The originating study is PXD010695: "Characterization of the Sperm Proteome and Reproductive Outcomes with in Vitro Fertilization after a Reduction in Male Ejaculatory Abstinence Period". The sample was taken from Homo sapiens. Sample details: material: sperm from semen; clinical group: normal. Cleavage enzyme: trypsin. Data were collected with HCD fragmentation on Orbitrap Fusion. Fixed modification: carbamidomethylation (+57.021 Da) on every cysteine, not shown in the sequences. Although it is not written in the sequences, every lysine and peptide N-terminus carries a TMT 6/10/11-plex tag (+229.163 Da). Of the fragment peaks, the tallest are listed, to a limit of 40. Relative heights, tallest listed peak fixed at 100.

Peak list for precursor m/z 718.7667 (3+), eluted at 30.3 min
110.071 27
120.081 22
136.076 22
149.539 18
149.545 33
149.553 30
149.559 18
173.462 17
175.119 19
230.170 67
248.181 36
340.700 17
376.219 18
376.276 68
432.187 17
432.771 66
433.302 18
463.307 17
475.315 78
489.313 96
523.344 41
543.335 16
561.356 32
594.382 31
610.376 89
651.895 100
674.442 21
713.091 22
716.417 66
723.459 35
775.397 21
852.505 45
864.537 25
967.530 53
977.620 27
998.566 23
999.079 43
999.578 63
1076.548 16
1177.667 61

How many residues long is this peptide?
A total of 12 residues.

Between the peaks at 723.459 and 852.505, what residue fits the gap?
Observed difference: 129.046. Matching residue: glutamate (E). Residue mass: 129.043.

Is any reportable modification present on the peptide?
No, none.

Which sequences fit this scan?
KYNLPIDELSFK (very strong)

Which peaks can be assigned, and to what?
imm. F = 120.081, imm. Y = 136.076, intact tag = 230.170, y1 = 376.276, b3^2 = 432.771, b4^2 = 489.313, y2 = 523.344, b6^2 = 594.382, y3 = 610.376, b7^2 = 651.895, precursor-17^3 = 713.091, b8^2 = 716.417, y4 = 723.459, y5 = 852.505, b3 = 864.537, y6 = 967.530, b4 = 977.620, y8 = 1177.667